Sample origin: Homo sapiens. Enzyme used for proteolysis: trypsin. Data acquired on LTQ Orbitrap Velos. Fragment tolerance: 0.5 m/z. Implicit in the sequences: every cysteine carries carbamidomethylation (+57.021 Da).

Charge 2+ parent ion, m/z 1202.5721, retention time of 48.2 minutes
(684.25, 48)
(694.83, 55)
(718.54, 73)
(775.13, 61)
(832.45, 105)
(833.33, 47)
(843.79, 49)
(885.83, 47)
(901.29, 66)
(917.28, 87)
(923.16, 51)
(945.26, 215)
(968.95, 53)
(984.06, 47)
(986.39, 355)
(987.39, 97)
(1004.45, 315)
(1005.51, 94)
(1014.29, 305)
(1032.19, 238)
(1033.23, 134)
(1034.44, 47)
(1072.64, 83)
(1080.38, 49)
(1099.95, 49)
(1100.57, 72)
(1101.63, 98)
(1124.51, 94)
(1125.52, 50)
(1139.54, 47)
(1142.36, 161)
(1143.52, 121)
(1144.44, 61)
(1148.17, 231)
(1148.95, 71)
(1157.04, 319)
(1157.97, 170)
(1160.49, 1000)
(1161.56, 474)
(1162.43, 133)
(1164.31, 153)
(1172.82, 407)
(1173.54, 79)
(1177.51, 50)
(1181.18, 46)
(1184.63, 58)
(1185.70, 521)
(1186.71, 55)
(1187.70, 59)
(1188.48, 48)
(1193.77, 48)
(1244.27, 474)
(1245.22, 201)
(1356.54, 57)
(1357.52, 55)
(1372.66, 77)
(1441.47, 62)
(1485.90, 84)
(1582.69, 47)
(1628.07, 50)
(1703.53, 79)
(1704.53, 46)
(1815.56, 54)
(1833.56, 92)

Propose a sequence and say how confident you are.
1) IFCCHGGLSPDLQSMEQIRR: 99%

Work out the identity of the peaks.
- y6, 832.45
- y9, 1160.49
- y11, 1372.66
- y18(2+), 1072.64
- b6, 775.13
- b8, 945.26
- b9, 1032.19
- b11, 1244.27
- b15, 1703.53
- y5-NH3, 684.25
- y7-H2O, 901.29
- y9-H2O, 1142.36
- y12-H2O, 1441.47
- b9-H2O, 1014.29
- b16-NH3, 1815.56
- a8, 917.28
- a9, 1004.45
- y6 M+1, 833.33
- b9 M+1, 1033.23
- y9 M+1, 1161.56
- b11 M+1, 1245.22
- b15 M+1, 1704.53

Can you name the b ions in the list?
b6, b8, b9, b11 and b15.

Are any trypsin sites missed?
1 skipped, after R19.